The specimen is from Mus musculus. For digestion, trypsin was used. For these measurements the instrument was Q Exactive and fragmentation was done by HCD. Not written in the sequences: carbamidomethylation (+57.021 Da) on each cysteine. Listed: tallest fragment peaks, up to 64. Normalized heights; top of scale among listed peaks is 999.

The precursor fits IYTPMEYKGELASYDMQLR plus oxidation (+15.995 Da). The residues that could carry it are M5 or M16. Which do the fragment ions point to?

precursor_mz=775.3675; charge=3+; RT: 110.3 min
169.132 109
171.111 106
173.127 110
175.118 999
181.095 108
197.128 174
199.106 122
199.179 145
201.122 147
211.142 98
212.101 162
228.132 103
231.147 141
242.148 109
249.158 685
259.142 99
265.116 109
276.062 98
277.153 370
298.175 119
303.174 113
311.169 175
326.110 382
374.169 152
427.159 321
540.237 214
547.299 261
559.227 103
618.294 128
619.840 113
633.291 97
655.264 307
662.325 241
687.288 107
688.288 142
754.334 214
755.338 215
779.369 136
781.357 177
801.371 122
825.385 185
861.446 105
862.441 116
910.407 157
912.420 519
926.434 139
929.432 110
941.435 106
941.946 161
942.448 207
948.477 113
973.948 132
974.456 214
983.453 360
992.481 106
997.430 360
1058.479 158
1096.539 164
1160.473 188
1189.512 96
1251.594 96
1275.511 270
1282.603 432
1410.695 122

With the modification at M5, the peptide reads IYTPM(ox)EYKGELASYDMQLR. With the modification on M5 there is a fit to y7 at 912.420, y8 at 983.453 and y11 at 1282.603; with it on M16 there is not.

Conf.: very high
Labelled peaks: y1 (175.118); a2 (249.158); b2-H2O (259.142); b2 (277.153); y4 (547.299); y11-NH3^2 (633.291); y5 (662.325); y6 (825.385); y7 (912.420); y16-CH4SO^2 (941.946); y16-CH4SO^2 iso1 (942.448); y16^2 (973.948); y16^2 iso1 (974.456); y8 (983.453); y9 (1096.539); y11 (1282.603); y12 (1410.695)